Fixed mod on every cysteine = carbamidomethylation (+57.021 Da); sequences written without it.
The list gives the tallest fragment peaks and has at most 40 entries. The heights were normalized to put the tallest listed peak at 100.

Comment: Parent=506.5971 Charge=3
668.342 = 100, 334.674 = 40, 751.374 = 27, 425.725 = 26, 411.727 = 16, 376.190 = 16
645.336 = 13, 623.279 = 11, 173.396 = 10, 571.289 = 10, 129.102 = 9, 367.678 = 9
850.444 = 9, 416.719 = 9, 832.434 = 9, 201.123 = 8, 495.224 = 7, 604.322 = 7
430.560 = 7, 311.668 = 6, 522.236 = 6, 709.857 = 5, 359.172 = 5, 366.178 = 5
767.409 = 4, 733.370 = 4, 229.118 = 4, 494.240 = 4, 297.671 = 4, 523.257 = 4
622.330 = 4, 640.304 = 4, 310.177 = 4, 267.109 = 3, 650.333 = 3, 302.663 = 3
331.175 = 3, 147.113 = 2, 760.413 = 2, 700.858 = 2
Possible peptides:
  VEHEQKVPGGFYK (confidence 99%)
PTMs: none
Elemental formula: C70H104N18O20
Theoretical neutral mass: 1516.7674 Da
Error: +1.3 ppm
Backbone bonds with an ion: 10 of 12
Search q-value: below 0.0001
Taxon: Ferrimicrobium acidiphilum
Precursor neutral mass: 1516.769 Da
Stretches of unproven order: G9-F11
Annotation: 147.11 (y1), 310.18 (y2), 571.29 (y5), 668.34 (y6), 334.67 (y6²⁺), 767.41 (y7), 645.34 (y11²⁺), 430.56 (y11³⁺), 709.86 (y12²⁺), 229.12 (b2), 366.18 (b3), 495.22 (b4), 623.28 (b5), 751.37 (b6), 376.19 (b6²⁺), 850.44 (b7), 425.73 (b7²⁺), 129.10 (y1-H2O), 700.86 (y12-H2O²⁺), 733.37 (b6-H2O), 367.68 (b6-NH3²⁺), 832.43 (b7-H2O), 416.72 (b7-H2O²⁺), 201.12 (a2), 267.11 (int EH), 359.17 (int PGGF), 522.24 (int PGGFY)

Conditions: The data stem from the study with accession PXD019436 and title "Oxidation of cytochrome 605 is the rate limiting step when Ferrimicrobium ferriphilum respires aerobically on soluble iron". Species sampled: Ferrimicrobium acidiphilum DSM 19497. Sample details: run type: fraction series; strain: DSM 19497; material: cells; fraction: basic reverse phase fraction 06. Digestion: trypsin. Setup: Orbitrap Fusion, HCD.